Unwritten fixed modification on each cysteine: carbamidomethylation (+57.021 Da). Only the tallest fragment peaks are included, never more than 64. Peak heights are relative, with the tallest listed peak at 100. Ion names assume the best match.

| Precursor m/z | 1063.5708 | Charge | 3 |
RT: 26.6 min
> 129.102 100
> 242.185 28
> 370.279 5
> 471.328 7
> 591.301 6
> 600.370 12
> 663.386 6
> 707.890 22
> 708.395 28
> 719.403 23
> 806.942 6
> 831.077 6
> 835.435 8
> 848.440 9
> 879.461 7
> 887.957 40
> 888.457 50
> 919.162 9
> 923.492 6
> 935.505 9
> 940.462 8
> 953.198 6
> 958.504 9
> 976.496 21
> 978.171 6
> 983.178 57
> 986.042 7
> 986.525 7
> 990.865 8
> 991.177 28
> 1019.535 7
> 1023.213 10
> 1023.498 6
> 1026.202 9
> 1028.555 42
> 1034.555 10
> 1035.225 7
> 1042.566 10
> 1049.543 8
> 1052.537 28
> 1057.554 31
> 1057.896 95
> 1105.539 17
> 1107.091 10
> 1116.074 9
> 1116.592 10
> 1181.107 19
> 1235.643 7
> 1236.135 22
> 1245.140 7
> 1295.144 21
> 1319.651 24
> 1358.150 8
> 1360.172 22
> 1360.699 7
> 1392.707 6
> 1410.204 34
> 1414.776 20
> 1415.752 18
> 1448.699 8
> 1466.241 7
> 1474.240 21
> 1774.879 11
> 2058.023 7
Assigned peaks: 591.301 = y(5), 719.403 = y(6), 848.440 = y(7), 976.496 = y(8), 1105.539 = y(9), 1319.651 = y(11), 1448.699 = y(12), 1774.879 = y(15), 887.957 = y(15)^2, 1116.074 = y(19)^2, 1295.144 = y(22)^2, 1410.204 = y(24)^2, 1474.240 = y(25)^2, 242.185 = b(2), 370.279 = b(3), 471.328 = b(4), 600.370 = b(5), 958.504 = b(8), 1414.776 = b(12), 707.890 = b(12)^2, 806.942 = b(14)^2, 935.505 = b(16)^2, 986.042 = b(17)^2, 1042.566 = b(18)^2, 1107.091 = b(19)^2, 1235.643 = b(21)^2, 879.461 = y(15)-NH3^2, 986.525 = y(17)-NH3^2, 1236.135 = y(21)-NH3^2, 1057.554 = prec-H2O^3, 1057.896 = prec-NH3^3, 708.395 = b(12)^2 isotope, 888.457 = y(15)^2 isotope
Interpretation: LKKTETQEKNTLPTKETIEQEKRSEIS
P(correct): 99%
Mods: none
Formula: C135H234N38O50
Precursor mass error: -0.9 ppm
Protein's organism: Homo sapiens
Neutral mass: 3187.691 Da
Order taken from the database: L1-K2, T6-E8, K9-L12, P13-T14, R23-S27

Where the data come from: The sample originates from Homo sapiens. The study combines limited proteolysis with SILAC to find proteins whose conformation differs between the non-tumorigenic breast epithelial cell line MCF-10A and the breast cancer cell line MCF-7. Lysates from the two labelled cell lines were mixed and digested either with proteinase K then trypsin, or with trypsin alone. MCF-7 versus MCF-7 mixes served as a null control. Experimental condition: material: cell lysate; method: SILAC, Q Exactive; silac pair: MCF-10A vs MCF-7. The spectra were recorded with HCD fragmentation.